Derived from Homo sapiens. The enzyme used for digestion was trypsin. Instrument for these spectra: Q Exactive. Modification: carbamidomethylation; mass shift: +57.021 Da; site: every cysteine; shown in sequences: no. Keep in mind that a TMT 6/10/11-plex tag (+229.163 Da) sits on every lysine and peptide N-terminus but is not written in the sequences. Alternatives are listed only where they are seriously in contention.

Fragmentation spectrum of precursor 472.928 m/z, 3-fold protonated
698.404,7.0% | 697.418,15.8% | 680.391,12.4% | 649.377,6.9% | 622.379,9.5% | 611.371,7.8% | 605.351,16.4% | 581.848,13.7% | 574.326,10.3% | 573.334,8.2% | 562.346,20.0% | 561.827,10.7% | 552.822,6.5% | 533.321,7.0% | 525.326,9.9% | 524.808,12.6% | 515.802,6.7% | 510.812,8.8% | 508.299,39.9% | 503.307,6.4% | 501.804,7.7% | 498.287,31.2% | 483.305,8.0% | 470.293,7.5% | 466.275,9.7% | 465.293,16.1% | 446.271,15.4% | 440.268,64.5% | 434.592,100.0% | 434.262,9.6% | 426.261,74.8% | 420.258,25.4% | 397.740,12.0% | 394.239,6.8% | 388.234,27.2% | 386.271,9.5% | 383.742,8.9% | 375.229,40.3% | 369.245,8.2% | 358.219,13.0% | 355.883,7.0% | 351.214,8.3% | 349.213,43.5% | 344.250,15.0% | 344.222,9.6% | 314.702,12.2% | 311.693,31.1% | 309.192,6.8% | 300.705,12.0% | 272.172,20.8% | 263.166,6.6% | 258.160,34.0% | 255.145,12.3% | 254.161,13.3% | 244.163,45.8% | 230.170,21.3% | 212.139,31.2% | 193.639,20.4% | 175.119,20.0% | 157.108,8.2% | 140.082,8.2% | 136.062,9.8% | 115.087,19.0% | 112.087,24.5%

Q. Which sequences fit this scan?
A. RELS[+79.9663]PPRPR, very strong

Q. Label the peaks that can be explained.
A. imm(R-17) (112.087) | y1-18 (157.108) | y1 (175.119) | b1^2 (193.639) | cleaved tag (230.170) | y2-18 (254.161) | y2-17 (255.145) | b2^2 (258.160) | y4^2 (263.166) | y2 (272.172) | y5^2 (311.693) | b3^2 (314.702) | b4-98^2 (349.213) | int. PPR (351.214) | b1 (386.271) | b5-98^2 (397.740) | precursor-98^3 (440.268) | b6-98^2 (446.271) | b2-17 (498.287) | y4-17 (508.299) | y4 (525.326) | y5-17 (605.351) | b3-17 (611.371) | y5 (622.379) | b4-98 (697.418)